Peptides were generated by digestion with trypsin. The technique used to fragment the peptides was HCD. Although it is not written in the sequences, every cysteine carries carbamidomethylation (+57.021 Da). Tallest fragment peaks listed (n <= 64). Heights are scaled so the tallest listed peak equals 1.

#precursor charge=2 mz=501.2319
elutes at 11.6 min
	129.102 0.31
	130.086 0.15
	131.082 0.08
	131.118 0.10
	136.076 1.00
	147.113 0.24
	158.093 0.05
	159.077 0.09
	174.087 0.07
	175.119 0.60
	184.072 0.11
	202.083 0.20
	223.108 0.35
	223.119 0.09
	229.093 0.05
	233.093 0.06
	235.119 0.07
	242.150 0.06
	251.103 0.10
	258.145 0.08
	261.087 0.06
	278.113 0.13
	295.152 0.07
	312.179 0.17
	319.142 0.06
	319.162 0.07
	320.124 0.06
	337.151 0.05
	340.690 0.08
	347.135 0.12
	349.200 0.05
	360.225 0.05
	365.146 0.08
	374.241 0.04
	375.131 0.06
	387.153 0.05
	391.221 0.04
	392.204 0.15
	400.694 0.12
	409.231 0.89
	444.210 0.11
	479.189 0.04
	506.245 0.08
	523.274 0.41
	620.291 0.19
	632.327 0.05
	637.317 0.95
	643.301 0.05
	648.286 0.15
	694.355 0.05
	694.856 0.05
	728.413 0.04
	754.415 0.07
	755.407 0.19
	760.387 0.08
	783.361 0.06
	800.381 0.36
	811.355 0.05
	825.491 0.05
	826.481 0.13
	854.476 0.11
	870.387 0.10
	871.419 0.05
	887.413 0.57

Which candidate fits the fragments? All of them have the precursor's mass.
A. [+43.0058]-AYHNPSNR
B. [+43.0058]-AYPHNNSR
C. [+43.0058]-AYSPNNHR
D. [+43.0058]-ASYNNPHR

It is D, [+43.0058]-ASYNNPHR.

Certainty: 0.99
Labelled peaks:
ion	m/z
imm. Y	136.076
y1-NH3	158.093
a2	174.087
y1	175.119
b2-H2O	184.072
b2	202.083
int SY-CO	223.108
int NN	229.093
int SY-H2O	233.093
int PH	235.119
int SY	251.103
int YN	278.113
y2-NH3	295.152
y2	312.179
y5 2+	319.162
a3	337.151
b3-H2O	347.135
b3	365.146
y3-H2O	391.221
y3-NH3	392.204
y6 2+	400.694
y3	409.231
y7 2+	444.210
b4	479.189
y4-NH3	506.245
y4	523.274
y5-NH3	620.291
y5	637.317
y6-NH3	783.361
y6	800.381
y7-NH3	870.387
y7	887.413